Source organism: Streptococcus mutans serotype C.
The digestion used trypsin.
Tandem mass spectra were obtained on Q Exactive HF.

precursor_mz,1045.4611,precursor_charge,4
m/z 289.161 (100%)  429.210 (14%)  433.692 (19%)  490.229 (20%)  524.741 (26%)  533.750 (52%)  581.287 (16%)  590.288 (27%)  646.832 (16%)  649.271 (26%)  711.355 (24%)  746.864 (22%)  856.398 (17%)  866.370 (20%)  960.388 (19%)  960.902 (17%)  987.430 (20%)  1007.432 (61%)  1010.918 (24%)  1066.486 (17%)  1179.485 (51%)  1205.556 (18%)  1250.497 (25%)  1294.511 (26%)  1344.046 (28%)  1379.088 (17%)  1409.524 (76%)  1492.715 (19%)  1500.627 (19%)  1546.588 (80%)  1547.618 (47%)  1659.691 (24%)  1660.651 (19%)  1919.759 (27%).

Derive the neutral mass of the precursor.
4177.815 Da, i.e. (m/z − 1.00728) × 4.

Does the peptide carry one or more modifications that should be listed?
None to report.

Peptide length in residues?
It has 36 residues.

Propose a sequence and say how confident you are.
#1 NDKAANDHLSILEAWSYDDTPYLHDDGDNMINMDNR: 0.85
#2 NDKAANDHLSILEAWSYNDTPYLHDDGDNMINMDNR picked at isotope +1: 0.15

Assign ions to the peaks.
  289.161 y2
  1546.588 y13
  1409.524 y12
  1007.432 y8
  533.750 b10++
  1179.485 y10
  1344.046 y22++
  590.288 b11++
  649.271 y5
  524.741 b10-H2O++
  1294.511 y11
  1010.918 y17++
  711.355 b13++
  1659.691 y14
  746.864 b14++
  490.229 b9++
  866.370 b8
  1492.715 b14
  960.388 y16++
  1500.627 y25++
  433.692 b8++
  1066.486 b10
  581.287 b11-H2O++
  646.832 b12++
  429.210 b4

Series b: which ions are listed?
b4, b8, b9, b10, b11, b12, b13 and b14.